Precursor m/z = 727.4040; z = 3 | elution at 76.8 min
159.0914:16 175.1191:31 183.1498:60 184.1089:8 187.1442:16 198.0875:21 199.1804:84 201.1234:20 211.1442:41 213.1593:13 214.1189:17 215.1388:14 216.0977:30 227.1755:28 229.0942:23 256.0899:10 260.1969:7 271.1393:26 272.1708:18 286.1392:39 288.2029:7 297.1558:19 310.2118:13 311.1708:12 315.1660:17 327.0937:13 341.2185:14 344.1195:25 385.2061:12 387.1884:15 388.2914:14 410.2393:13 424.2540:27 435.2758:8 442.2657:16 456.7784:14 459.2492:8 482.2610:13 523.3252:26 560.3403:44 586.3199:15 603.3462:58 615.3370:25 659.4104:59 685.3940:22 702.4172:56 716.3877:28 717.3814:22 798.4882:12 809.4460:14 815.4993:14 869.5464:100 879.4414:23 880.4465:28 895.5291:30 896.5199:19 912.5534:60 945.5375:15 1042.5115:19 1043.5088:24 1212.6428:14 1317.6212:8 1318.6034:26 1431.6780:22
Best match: LINTVADVVNNDPIVGDK[Carbamyl]LK
Match confidence: speculative
Other possibilities: -
Matched peaks:
260.1969 y2
603.3462 y5
702.4172 y6
815.4993 y7
912.5534 y8
456.7784 y8(2+)
227.1755 b2
341.2185 b3
442.2657 b4
586.3199 y5-17
685.3940 y6-17
895.5291 y8-17
424.2540 b4-18
523.3252 b5-18
809.4460 b8-17
199.1804 a2
286.1392 int VAD
297.1558 int NTV-18
310.2118 int PIV
315.1660 int NTV
344.1195 int NND
385.2061 int VADV
387.1884 int TVAD
482.2610 int PIVGD

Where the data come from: Sample from Dreissena polymorpha. The protease here was trypsin. The experiment used Q Exactive HF as its mass spectrometer.